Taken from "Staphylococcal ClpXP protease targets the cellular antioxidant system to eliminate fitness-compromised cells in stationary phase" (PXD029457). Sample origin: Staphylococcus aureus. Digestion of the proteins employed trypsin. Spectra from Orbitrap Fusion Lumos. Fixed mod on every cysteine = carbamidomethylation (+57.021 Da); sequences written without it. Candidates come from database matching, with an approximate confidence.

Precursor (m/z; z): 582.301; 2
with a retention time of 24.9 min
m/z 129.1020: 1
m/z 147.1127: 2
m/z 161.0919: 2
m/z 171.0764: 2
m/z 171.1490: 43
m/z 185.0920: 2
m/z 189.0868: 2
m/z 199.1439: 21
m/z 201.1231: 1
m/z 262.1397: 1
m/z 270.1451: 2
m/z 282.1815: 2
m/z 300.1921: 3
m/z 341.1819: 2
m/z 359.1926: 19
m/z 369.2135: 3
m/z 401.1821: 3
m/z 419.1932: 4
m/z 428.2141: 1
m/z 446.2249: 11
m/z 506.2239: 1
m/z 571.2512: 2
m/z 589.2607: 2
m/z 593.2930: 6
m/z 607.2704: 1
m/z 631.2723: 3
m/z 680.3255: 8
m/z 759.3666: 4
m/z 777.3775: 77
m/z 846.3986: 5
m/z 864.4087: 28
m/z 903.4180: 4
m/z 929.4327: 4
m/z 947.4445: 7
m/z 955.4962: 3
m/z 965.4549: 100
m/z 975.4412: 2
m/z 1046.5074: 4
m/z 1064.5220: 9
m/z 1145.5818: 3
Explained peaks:
mz,ion
147.1127,y1 +K
262.1397,y2 +D
359.1926,y3 +P
446.2249,y4 +S
593.2930,y5 +F
680.3255,y6 +S
777.3775,y7 +P
864.4087,y8 +S
965.4549,y9 +T
1064.5220,y10 +V
199.1439,b2 +VV
300.1921,b3 +T
129.1020,y1-H2O
341.1819,y3-H2O
428.2141,y4-H2O
759.3666,y7-H2O
846.3986,y8-H2O
947.4445,y9-H2O
1046.5074,y10-H2O
282.1815,b3-H2O
369.2135,b4-H2O
171.1490,a2
161.0919,internal-TS-CO
171.0764,internal-TS-H2O
185.0920,internal-SP
189.0868,internal-TS
201.1231,internal-VT
419.1932,internal-SPSF
631.2723,internal-PSFSPD
Assignment: VVTSPSFSPDK
Estimated confidence: very strong
PTMs: none
Formula: C52H82N12O18
Bond coverage: 10 of 10
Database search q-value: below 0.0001
Neutral mass: 1162.587 Da
Order taken from the database: none